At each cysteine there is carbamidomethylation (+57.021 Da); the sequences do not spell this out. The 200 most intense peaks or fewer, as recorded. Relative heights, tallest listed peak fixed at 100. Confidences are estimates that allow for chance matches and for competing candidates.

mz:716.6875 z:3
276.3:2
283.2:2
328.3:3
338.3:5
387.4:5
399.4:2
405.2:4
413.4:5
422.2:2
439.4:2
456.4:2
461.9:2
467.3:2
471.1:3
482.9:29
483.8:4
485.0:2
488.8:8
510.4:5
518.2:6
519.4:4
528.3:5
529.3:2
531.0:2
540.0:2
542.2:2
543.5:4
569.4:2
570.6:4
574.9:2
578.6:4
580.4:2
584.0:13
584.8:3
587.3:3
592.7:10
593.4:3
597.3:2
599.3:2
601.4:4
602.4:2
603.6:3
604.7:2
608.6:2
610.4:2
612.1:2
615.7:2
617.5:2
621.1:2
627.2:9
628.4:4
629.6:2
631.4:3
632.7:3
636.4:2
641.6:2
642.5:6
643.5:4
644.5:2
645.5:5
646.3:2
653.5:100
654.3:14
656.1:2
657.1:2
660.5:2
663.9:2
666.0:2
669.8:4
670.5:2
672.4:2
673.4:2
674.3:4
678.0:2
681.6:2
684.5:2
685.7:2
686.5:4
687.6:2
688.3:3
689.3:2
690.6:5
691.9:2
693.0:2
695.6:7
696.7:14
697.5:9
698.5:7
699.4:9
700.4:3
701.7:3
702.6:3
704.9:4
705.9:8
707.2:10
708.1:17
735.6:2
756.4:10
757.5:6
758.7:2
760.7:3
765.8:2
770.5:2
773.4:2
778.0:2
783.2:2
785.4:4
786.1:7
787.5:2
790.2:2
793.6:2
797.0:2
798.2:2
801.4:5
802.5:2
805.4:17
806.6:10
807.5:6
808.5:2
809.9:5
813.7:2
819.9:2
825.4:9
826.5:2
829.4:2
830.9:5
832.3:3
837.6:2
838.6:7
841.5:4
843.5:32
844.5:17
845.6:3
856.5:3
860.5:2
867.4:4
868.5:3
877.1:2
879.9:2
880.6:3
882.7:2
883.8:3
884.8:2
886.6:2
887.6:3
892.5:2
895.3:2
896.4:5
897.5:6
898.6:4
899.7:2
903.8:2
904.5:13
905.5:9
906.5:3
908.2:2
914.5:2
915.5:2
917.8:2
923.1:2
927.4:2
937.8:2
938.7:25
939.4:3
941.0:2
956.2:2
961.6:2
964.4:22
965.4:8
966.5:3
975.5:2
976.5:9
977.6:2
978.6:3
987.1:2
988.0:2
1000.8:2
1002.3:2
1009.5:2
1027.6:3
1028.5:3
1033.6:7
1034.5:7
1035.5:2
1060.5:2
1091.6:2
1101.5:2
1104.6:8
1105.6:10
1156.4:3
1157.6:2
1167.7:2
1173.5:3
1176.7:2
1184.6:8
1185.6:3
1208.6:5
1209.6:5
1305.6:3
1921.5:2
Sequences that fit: {"RVVTWNSPPFPGDDLEYR": "99%"}
PTMs: none
Mass error: -1.4 ppm
Matched intensity: 32%
Protein's organism: Magallana gigas
Observed mass: 2147.041 Da
Interpreted peaks: {"653.5": "y(11) 2+", "843.5": "b(7)", "482.9": "y(8) 2+", "964.4": "y(8)", "844.5": "b(7) M+1", "696.7": "y(12) 2+", "584.0": "b(10)-H2O 2+", "756.4": "b(6)", "592.7": "b(10) 2+", "825.4": "b(7)-H2O", "1184.6": "b(10)", "965.4": "y(8) M+1", "757.5": "b(6) M+1", "1208.6": "y(10)", "867.4": "y(7)", "1185.6": "b(10) M+1", "1305.6": "y(11)", "456.4": "b(4)", "580.4": "y(4)", "826.5": "b(7)-H2O M+1"}

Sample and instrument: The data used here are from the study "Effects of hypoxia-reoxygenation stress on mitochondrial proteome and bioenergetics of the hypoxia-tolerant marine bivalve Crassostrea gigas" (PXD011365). The sample material stems from Magallana gigas. Experimental condition: material: gill mitochondria; extract: phosphoprotein-enriched mitochondrial proteins. Protein digestion was performed with trypsin. Fragment masses are of low resolution, good to about 0.5 m/z.